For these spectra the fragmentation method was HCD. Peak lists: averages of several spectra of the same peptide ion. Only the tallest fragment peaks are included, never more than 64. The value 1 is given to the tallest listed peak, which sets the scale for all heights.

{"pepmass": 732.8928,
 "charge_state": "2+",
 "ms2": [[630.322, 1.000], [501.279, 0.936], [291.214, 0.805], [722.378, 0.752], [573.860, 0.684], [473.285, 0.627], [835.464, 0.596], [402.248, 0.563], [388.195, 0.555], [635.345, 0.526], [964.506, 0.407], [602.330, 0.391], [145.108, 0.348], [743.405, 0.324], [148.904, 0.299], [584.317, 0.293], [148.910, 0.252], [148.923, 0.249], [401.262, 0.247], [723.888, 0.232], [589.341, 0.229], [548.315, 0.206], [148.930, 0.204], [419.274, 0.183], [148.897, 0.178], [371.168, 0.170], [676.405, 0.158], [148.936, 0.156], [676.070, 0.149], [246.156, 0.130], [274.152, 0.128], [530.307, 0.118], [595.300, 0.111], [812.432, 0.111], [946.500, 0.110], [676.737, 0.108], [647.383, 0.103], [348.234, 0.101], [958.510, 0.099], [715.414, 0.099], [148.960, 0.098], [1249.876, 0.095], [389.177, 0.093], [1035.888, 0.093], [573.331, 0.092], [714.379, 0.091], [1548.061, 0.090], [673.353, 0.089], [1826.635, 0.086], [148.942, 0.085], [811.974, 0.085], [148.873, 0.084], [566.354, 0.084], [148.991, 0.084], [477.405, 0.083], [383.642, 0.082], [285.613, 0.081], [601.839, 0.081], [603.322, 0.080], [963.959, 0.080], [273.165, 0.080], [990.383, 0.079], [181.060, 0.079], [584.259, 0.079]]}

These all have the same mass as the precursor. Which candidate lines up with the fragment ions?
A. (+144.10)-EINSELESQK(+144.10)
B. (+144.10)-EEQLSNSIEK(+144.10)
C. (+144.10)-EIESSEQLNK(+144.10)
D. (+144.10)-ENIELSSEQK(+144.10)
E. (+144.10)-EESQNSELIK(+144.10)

The answer is (+144.10)-ENIELSSEQK(+144.10), option D. The counts of b and y ions that match are 6 for A, 2 for B, 3 for C, 12 for D and 2 for E.

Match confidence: very high, 99%
Peak identities:
- 145.108: tag ion
- 246.156: a1
- 274.152: b1
- 291.214: y1
- 371.168: b2-NH3
- 388.195: b2
- 401.262: y2-H2O
- 402.248: y2-NH3
- 419.274: y2
- 473.285: a3
- 501.279: b3
- 530.307: y3-H2O
- 548.315: y3
- 602.330: a4
- 630.322: b4
- 635.345: y4
- 715.414: a5
- 722.378: y5
- 723.888: parent-H2O^2
- 743.405: b5
- 812.432: b6-H2O
- 835.464: y6
- 946.500: y7-H2O
- 964.506: y7